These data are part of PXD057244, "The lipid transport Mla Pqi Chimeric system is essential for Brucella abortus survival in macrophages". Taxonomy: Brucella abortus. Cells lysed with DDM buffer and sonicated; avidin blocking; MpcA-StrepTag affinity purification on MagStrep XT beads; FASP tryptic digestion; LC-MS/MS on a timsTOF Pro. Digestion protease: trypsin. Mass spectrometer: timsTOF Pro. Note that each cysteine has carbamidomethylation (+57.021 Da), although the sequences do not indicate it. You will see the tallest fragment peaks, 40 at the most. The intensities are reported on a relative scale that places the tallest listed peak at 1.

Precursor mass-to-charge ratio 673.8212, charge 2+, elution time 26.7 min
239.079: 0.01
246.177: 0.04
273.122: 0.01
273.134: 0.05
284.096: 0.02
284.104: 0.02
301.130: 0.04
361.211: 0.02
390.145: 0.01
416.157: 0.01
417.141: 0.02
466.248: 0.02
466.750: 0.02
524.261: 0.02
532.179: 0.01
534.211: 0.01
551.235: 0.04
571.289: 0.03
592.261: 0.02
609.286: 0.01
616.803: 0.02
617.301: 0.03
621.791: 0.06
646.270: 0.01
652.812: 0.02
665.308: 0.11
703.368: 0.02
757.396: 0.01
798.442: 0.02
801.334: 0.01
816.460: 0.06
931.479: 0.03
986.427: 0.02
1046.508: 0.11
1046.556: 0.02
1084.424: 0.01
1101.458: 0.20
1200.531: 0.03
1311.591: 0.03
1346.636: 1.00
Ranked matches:
#1 NWDDLARDDVK, 0.99
Modified residues: none; Formula: C57H87N17O21; Calculated mass: 1345.6262 Da; Explained intensity: 86%; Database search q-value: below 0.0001; Organism: Brucella abortus
Matched peaks:
246.177: y2
273.134: a2
284.104: b2-NH3
301.130: b2
361.211: y3
416.157: b3
417.141: int. WDD
466.248: y8^2
466.750: y8^2+i
551.235: b9^2
592.261: b10-NH3^2
616.803: y10^2
617.301: y10^2+i
665.308: parent-NH3^2
703.368: y6
798.442: y7-H2O
816.460: y7
931.479: y8
986.427: b8
1046.508: y9
1084.424: b9-NH3
1101.458: b9
1200.531: b10
1346.636: parent